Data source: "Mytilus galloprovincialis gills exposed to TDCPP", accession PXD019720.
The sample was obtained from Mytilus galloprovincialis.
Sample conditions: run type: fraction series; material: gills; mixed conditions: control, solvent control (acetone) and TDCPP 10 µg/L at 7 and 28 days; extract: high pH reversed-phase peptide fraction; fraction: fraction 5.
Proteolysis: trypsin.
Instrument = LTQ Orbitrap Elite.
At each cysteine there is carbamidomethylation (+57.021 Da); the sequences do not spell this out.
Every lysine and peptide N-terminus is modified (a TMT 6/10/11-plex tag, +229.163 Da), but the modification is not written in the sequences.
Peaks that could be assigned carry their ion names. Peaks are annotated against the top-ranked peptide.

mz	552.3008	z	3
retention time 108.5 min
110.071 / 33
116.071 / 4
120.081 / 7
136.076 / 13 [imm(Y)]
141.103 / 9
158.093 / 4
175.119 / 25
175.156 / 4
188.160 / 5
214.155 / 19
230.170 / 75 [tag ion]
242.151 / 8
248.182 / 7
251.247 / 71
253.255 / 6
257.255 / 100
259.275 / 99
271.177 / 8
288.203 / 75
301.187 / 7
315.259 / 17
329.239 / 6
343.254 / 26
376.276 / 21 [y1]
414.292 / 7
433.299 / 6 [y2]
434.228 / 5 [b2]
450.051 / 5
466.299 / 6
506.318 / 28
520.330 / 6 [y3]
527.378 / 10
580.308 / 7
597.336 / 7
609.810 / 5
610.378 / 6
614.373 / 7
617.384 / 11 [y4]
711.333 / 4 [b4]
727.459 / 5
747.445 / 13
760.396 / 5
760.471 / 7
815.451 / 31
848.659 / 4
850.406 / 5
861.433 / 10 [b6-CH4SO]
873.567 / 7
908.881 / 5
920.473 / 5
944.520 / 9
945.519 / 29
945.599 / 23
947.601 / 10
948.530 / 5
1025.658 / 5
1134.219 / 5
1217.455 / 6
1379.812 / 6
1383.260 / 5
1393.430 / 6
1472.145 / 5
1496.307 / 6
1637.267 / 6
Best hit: GM[+15.9949]YNVDLPSGK
Confidence: probable, 90%
PTMs: oxidation on M2
Monoisotopic mass: 1653.8802 Da
Mass error: +0.2 ppm
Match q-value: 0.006
Measured neutral mass: 1653.881 Da